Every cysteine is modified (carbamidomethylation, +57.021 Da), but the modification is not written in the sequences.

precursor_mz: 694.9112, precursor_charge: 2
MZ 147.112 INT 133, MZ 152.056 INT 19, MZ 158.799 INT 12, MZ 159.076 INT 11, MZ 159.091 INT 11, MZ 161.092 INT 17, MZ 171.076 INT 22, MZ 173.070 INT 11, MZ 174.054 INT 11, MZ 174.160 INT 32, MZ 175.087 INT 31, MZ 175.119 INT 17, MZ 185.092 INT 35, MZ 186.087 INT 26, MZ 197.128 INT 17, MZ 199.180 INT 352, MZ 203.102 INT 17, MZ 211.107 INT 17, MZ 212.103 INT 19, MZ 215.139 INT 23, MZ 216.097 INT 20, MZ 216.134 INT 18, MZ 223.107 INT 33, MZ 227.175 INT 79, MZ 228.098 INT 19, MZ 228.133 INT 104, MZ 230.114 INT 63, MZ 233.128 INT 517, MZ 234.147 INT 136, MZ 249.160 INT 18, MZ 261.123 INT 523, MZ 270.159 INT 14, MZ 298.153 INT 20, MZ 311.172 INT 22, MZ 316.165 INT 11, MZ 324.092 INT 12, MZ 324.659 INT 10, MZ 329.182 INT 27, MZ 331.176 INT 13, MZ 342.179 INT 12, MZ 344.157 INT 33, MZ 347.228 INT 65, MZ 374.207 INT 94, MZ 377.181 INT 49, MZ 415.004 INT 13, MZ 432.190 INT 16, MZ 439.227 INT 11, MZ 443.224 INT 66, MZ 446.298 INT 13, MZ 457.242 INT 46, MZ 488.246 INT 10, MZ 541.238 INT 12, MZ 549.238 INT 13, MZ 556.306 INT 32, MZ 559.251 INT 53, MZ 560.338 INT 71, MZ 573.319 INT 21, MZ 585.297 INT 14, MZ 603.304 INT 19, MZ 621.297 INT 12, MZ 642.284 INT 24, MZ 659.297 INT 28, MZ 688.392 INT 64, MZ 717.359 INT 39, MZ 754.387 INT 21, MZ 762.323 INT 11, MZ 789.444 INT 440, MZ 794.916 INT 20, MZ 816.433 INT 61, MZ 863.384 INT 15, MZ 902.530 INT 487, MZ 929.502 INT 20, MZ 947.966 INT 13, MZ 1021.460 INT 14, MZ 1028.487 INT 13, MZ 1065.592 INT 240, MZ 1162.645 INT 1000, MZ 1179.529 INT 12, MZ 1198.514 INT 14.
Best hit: LIPYITQNVISK, 99%
Modifications: none
Formula: C65H109N15O18
Calculated monoisotopic mass: 1387.8075 Da
Bond coverage: 10 of 11
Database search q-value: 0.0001
Protein match: Uncharacterized protein T20B12.3 (T20B12.3, P41843)
Protein's organism: Caenorhabditis elegans
Observed mass: 1387.808 Da
Peak identities:
* 1162.645 = y10
* 261.123 = internal PY
* 233.128 = internal PY-28
* 902.530 = y8
* 789.444 = y7
* 199.180 = a2
* 1065.592 = y9
* 234.147 = y2
* 147.112 = y1
* 374.207 = internal IPY
* 227.175 = b2
* 560.338 = y5
* 443.224 = internal TQNV
* 347.228 = y3
* 688.392 = y6
* 230.114 = internal TQ
* 457.242 = internal ITQN
* 717.359 = internal PYITQN
* 344.157 = internal TQN
* 215.139 = internal IT
* 212.103 = internal TQ-18
* 216.134 = y2-18
* 197.128 = internal IT-18
* 446.298 = y4
* 342.179 = internal QNV

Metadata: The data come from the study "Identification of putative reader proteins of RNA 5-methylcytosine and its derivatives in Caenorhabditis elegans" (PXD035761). This sample is of Caenorhabditis elegans origin. Conditions of this sample: material: whole worm lysate, RNA bait pulldown; time: gravid adult; medium: NGM plates with E. coli HB101. Proteins were proteolysed with trypsin. These spectra were measured on Q Exactive. Fragment peaks have been charge-reduced to 1+ wherever their charge could be determined.